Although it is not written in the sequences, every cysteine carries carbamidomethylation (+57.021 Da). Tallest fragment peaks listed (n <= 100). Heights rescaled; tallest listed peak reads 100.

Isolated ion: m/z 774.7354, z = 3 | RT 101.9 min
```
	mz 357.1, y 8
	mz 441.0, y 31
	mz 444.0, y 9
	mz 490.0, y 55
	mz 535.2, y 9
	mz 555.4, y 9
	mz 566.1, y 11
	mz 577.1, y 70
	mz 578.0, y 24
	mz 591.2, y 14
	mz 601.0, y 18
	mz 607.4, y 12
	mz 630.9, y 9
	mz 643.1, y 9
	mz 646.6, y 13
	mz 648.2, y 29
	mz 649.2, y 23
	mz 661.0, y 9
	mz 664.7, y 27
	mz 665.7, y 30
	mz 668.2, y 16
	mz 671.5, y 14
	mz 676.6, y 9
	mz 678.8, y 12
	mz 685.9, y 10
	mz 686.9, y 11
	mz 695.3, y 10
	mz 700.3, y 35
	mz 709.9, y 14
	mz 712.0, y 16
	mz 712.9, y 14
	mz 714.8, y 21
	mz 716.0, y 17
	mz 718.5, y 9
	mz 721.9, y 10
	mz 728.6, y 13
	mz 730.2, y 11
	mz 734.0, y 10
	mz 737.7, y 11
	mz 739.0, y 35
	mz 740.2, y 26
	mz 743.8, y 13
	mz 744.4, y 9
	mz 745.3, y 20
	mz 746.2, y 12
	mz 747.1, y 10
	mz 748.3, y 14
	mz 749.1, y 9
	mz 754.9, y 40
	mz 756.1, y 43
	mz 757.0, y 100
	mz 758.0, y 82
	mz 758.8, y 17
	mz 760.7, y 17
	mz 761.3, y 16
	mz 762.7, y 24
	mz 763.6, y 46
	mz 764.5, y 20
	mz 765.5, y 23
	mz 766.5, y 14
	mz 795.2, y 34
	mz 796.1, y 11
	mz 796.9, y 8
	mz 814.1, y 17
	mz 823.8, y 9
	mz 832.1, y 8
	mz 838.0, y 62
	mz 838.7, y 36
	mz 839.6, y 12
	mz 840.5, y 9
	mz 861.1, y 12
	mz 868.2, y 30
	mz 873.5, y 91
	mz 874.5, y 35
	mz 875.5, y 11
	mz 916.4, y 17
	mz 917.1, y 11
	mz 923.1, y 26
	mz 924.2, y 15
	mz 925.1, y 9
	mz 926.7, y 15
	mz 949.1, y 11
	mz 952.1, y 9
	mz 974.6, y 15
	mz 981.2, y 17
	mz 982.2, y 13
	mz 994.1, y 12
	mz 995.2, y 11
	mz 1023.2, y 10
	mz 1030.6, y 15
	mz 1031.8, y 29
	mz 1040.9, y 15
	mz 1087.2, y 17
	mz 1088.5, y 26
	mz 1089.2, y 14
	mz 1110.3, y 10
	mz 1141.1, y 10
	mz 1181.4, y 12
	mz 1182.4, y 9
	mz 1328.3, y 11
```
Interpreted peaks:
490.0 → y4+
577.1 → y5+
648.2 → y6+
795.2 → y7+
668.2 → b6+
1181.4 → b11+
591.2 → b11++
664.7 → b12++
700.3 → b13++
838.0 → b15++
873.5 → b16++
1088.5 → b20++
357.1 → y3-H2O+
578.0 → y5+ isotope
796.1 → y7+ isotope
1182.4 → b11+ isotope
Top candidate: LELAQLAELEAFAQFASDLDK
Confidence: near certain
Formula: C105H164N24O35
Precursor mass error: +2.3 ppm
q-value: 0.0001
Measured neutral mass: 2321.184 Da
Order taken from the database: L1-L6, A7-A11, D18-D20

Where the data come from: Proteolysis was carried out with trypsin. How were the ions fragmented? By CID. Fragment tolerance: 0.5 m/z.